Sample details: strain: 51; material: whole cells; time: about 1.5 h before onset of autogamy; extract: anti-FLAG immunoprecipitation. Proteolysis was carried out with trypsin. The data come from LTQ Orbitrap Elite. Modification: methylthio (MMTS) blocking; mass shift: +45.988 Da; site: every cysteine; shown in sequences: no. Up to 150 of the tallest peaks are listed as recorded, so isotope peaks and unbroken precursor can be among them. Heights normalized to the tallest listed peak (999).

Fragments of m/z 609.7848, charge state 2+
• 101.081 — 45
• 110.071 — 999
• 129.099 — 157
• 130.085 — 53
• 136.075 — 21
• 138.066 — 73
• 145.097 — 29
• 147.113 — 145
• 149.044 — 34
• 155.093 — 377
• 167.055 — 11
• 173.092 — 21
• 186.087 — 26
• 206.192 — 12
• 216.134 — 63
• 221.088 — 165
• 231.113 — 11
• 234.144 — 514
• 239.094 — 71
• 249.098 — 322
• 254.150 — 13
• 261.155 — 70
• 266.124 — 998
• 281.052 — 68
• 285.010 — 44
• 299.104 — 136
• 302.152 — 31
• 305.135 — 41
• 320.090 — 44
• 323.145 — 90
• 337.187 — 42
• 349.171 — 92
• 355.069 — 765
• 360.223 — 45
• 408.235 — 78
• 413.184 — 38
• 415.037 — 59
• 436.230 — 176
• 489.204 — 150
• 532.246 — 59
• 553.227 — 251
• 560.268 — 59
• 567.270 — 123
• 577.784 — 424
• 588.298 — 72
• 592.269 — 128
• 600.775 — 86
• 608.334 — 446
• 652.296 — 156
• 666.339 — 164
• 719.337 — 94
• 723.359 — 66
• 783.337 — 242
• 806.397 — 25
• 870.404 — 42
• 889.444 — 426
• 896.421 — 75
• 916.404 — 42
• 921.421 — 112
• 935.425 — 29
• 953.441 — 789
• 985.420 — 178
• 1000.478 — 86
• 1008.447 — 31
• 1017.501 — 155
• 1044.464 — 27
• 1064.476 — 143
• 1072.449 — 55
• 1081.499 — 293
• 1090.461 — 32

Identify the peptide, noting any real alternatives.
HQGIMVGM[Oxidation]DSK
ID confidence: 99%

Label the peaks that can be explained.
147.113 y1; 234.144 y2; 349.171 y3; 553.227 y5; 652.296 y6; 783.337 y7; 896.421 y8; 953.441 y9; 1081.499 y10; 266.124 b2; 323.145 b3; 436.230 b4; 567.270 b5; 666.339 b6; 723.359 b7; 985.420 b9; 1072.449 b10; 130.085 y1-NH3; 216.134 y2-H2O; 588.298 y6-CH4SO; 719.337 y7-CH4SO; 889.444 y9-CH4SO; 935.425 y9-H2O; 1017.501 y10-CH4SO; 1064.476 y10-NH3; 532.246 y10-H2O²⁺; 249.098 b2-NH3; 305.135 b3-H2O; 806.397 b8-CH4SO; 921.421 b9-CH4SO; 408.235 a4; 1044.464 a10; 577.784 p-CH4SO²⁺; 600.775 p-H2O²⁺; 186.087 int(QG); 302.152 int(GIM); 320.090 int(GM[Oxidation]D); 110.071 immonium H

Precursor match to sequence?
+1.5 ppm, based on a calculated m/z of 609.7839.